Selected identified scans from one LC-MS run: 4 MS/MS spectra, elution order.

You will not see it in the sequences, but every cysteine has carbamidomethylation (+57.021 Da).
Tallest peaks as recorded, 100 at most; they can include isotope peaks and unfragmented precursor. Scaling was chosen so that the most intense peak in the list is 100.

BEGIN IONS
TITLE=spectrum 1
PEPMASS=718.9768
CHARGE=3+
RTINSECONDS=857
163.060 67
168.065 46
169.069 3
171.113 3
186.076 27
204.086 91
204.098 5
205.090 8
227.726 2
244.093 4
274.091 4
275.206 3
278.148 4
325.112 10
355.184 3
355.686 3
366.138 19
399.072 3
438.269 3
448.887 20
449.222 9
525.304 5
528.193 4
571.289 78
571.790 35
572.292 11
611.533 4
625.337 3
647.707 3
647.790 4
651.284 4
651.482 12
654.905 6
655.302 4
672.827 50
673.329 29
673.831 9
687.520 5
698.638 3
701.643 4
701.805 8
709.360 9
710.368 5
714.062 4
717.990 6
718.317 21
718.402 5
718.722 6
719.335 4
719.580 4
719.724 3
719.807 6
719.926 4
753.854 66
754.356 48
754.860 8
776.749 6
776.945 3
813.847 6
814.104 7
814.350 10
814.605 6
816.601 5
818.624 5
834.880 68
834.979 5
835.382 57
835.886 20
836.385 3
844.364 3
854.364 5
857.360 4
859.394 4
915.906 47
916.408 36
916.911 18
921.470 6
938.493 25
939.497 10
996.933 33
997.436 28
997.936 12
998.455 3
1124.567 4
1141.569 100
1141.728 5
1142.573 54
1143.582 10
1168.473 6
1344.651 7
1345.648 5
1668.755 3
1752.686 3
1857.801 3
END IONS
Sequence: GIN[+1216.4229]ESYKK
Estimated confidence: fairly confident, 90%
Modified residues: an N-glycan of composition HexNAc2Hex5 on N3
Residues whose order the peaks leave open: G1-I2, N3-E4
Assignments: 168.065 = ox HexNAc-2H2O, 169.069 = ox HexNAc-2H2O M+1, 171.113 = b2, 186.076 = ox HexNAc-H2O, 204.086 = ox HexNAc, 205.090 = ox HexNAc M+1, 244.093 = int(NE), 275.206 = y2, 366.138 = ox HexHexNAc, 438.269 = y3, 448.887 = Y2+++, 449.222 = Y2+++ M+1, 525.304 = y4, 528.193 = ox Hex2HexNAc, 571.289 = Y1++, 571.790 = Y1++ M+1, 572.292 = Y1++ M+2, 672.827 = Y2++, 673.329 = Y2++ M+1, 673.831 = Y2++ M+2, 753.854 = Y3++, 754.356 = Y3++ M+1, 754.860 = Y3++ M+2, 834.880 = Y4++, 835.382 = Y4++ M+1, 835.886 = Y4++ M+2, 836.385 = Y4++ M+3, 915.906 = Y5++, 916.408 = Y5++ M+1, 916.911 = Y5++ M+2, 938.493 = Y0, 939.497 = Y0 M+1, 1141.569 = Y1, 1142.573 = Y1 M+1, 1143.582 = Y1 M+2, 1344.651 = Y2, 1345.648 = Y2 M+1, 1668.755 = Y4

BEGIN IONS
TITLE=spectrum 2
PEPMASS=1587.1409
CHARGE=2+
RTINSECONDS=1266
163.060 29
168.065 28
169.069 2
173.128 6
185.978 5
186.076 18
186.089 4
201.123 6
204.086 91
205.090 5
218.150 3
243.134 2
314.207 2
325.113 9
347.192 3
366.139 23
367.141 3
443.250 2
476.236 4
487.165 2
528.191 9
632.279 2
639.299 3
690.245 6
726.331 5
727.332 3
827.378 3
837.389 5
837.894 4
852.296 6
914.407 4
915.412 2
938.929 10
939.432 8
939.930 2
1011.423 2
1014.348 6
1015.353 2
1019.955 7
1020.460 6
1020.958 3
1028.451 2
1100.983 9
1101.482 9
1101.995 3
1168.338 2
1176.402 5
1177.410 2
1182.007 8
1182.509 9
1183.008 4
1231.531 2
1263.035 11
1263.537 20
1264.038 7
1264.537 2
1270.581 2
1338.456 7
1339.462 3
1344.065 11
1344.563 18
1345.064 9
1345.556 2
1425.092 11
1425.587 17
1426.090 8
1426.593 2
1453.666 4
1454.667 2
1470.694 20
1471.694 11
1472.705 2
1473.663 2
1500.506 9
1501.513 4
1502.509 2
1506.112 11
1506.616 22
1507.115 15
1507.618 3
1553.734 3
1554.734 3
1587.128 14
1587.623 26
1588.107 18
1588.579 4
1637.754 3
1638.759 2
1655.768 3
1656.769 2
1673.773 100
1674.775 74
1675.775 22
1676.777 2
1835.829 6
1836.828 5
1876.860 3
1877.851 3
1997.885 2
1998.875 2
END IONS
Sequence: TVLEN[+1702.5813]STSYEEAK
Estimated confidence: fairly confident, 90%
Modified residues: an N-glycan of composition HexNAc2Hex8 on N5
Residues whose order the peaks leave open: T1-V2, A12-K13
Assignments: 168.065 = ox HexNAc-2H2O, 169.069 = ox HexNAc-2H2O M+1, 173.128 = a2, 186.076 = ox HexNAc-H2O, 201.123 = b2, 204.086 = ox HexNAc, 205.090 = ox HexNAc M+1, 218.150 = y2, 243.134 = int(LE), 314.207 = b3, 347.192 = y3, 366.139 = ox HexHexNAc, 367.141 = ox HexHexNAc M+1, 443.250 = b4, 476.236 = y4, 528.191 = ox Hex2HexNAc, 639.299 = y5, 726.331 = y6, 727.332 = y6 M+1, 827.378 = y7, 837.389 = Y1++, 837.894 = Y1++ M+1, 914.407 = y8, 915.412 = y8 M+1, 938.929 = Y2++, 939.432 = Y2++ M+1, 939.930 = Y2++ M+2, 1011.423 = y9-NH3, 1019.955 = Y3++, 1020.460 = Y3++ M+1, 1020.958 = Y3++ M+2, 1028.451 = y9, 1100.983 = Y4++, 1101.482 = Y4++ M+1, 1182.007 = Y5++, 1182.509 = Y5++ M+1, 1183.008 = Y5++ M+2, 1270.581 = y11, 1470.694 = Y0, 1471.694 = Y0 M+1, 1472.705 = Y0 M+2, 1673.773 = Y1, 1674.775 = Y1 M+1, 1675.775 = Y1 M+2, 1676.777 = Y1 M+3, 1876.860 = Y2, 1877.851 = Y2 M+1

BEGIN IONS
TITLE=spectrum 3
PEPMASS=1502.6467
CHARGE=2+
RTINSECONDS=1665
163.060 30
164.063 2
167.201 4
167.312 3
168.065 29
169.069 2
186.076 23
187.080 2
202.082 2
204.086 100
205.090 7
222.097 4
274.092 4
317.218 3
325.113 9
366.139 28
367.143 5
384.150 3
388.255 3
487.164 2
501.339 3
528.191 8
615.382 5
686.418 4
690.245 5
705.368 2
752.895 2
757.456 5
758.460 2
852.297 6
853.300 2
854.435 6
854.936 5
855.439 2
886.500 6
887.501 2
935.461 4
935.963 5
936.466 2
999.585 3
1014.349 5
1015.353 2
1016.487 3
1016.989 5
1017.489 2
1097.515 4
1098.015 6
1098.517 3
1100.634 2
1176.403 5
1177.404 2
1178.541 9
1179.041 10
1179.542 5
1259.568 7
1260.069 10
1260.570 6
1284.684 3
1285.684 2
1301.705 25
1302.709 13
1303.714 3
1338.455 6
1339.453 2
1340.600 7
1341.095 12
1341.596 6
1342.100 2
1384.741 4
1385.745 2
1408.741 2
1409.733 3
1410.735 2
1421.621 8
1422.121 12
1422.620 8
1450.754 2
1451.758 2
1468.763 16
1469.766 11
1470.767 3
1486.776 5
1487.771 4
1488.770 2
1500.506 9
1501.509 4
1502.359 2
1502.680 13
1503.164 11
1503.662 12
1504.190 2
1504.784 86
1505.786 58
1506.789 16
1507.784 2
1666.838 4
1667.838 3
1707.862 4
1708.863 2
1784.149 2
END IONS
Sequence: NSTIEAANLAGLK carrying about 1703 Da of N-glycan of unsettled composition
Estimated confidence: fairly confident, 90%
Assignments: 168.065 = ox HexNAc-2H2O, 169.069 = ox HexNAc-2H2O M+1, 186.076 = ox HexNAc-H2O, 187.080 = ox HexNAc-H2O M+1, 202.082 = b2, 204.086 = ox HexNAc, 205.090 = ox HexNAc M+1, 317.218 = y3, 366.139 = ox HexHexNAc, 367.143 = ox HexHexNAc M+1, 388.255 = y4, 501.339 = y5, 528.191 = ox Hex2HexNAc, 615.382 = y6, 686.418 = y7, 752.895 = Y1++, 757.456 = y8, 758.460 = y8 M+1, 854.435 = Y2++, 854.936 = Y2++ M+1, 855.439 = Y2++ M+2, 886.500 = y9, 887.501 = y9 M+1, 935.461 = Y3++, 935.963 = Y3++ M+1, 936.466 = Y3++ M+2, 999.585 = y10, 1016.487 = Y4++, 1016.989 = Y4++ M+1, 1017.489 = Y4++ M+2, 1097.515 = Y5++, 1098.015 = Y5++ M+1, 1098.517 = Y5++ M+2, 1100.634 = y11, 1301.705 = Y0, 1302.709 = Y0 M+1, 1303.714 = Y0 M+2, 1504.784 = Y1, 1505.786 = Y1 M+1, 1506.789 = Y1 M+2, 1507.784 = Y1 M+3, 1707.862 = Y2, 1708.863 = Y2 M+1

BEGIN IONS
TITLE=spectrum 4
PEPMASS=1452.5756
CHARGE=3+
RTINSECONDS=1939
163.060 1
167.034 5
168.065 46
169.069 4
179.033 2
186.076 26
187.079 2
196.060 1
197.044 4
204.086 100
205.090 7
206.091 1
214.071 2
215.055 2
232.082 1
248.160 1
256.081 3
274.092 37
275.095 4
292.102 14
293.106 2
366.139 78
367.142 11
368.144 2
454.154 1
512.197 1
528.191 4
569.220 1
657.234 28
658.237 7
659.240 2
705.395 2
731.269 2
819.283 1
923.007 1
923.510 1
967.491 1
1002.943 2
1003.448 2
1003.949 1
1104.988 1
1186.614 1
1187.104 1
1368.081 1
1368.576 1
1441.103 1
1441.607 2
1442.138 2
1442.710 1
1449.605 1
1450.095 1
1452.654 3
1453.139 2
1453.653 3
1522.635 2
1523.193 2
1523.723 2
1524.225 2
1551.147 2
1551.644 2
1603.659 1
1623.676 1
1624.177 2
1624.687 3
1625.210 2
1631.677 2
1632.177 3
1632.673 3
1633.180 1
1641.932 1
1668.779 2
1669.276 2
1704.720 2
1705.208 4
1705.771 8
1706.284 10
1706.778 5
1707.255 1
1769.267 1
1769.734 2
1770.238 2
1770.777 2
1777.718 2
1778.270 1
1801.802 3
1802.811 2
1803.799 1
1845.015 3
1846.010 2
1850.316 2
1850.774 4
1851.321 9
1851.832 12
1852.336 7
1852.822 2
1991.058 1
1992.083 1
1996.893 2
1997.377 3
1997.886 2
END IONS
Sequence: TAVN[+2553.9097]CSSDFDACLITK
Estimated confidence: fairly confident, 90%
Modified residues: an N-glycan of composition HexNAc5Hex5Fuc1NeuAc2 on N4
Residues whose order the peaks leave open: T1-D8, F9-D10, A11-I14, T15-K16
Assignments: 168.065 = ox HexNAc-2H2O, 169.069 = ox HexNAc-2H2O M+1, 186.076 = ox HexNAc-H2O, 187.079 = ox HexNAc-H2O M+1, 204.086 = ox HexNAc, 205.090 = ox HexNAc M+1, 206.091 = ox HexNAc M+2, 248.160 = y2, 274.092 = ox NeuAc-H2O, 275.095 = ox NeuAc-H2O M+1, 292.102 = ox NeuAc, 293.106 = ox NeuAc M+1, 366.139 = ox HexHexNAc, 367.142 = ox HexHexNAc M+1, 368.144 = ox HexHexNAc M+2, 512.197 = ox HexHexNAcFuc, 528.191 = ox Hex2HexNAc, 657.234 = ox HexHexNAcNeuAc, 658.237 = ox HexHexNAcNeuAc M+1, 659.240 = ox HexHexNAcNeuAc M+2, 705.395 = y6, 967.491 = y8, 1002.943 = Y1++, 1003.448 = Y1++ M+1, 1003.949 = Y1++ M+2, 1801.802 = Y0, 1802.811 = Y0 M+1, 1803.799 = Y0 M+2

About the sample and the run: Protease for the digest: trypsin. Fragmentation by HCD.